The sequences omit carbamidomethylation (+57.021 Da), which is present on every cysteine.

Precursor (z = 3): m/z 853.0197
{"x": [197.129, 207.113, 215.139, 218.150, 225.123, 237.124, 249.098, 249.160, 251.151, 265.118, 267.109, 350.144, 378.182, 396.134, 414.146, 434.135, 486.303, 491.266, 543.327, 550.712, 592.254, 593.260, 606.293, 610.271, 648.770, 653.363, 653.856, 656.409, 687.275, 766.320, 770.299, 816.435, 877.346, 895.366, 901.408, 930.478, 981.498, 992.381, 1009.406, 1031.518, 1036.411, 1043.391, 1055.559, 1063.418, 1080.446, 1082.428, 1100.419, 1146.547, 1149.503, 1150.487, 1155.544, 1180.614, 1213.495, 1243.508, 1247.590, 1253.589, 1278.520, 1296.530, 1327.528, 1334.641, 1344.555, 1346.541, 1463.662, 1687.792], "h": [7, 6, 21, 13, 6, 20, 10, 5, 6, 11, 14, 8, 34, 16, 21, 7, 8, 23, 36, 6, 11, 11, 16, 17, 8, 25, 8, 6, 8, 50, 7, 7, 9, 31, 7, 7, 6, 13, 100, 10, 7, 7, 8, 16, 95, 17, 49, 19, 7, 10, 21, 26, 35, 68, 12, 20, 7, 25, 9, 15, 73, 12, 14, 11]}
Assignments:
  197.129 PV internal
  215.139 IT internal
  218.150 y2
  237.124 TY-CO internal
  249.098 b2-H2O
  265.118 TY internal
  267.109 b2
  350.144 b3-CH4SO
  378.182 y3
  396.134 b3-H2O
  414.146 b3
  434.135 CGTD internal
  491.266 y4
  550.712 b10 2+
  592.254 b5-H2O
  606.293 y5
  610.271 b5
  648.770 b12-H2O 2+
  766.320 y6
  770.299 b6
  877.346 y7-H2O
  895.366 y7
  992.381 y8-NH3
  1009.406 y8
  1036.411 b10-CH4SO
  1043.391 b9
  1063.418 y9-NH3
  1080.446 y9
  1100.419 b10
  1149.503 b11-CH4SO
  1213.495 b11
  1243.508 y10
  1296.530 b12-H2O
  1327.528 y11-NH3
  1344.555 y11
Hits:
#1 EHM[Oxidation]PVCGTDGITYANECDLCAK (99%)
Error: -0.6 ppm
Source protein: Serine peptidase inhibitor, Kazal type 2, tandem duplicate 5 (spink2.5, A0A0R4IF19)
Species: Danio rerio
Observed mass: 2556.037 Da

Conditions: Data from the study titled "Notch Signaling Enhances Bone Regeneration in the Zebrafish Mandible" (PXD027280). Sampled organism(s): Danio rerio. Sample details: material: regenerating mandible tissue. Protease for the digest: trypsin. Acquisition instrument: Q Exactive HF. Multiply charged fragments may be listed at their singly charged m/z, since the data were charge-deconvoluted.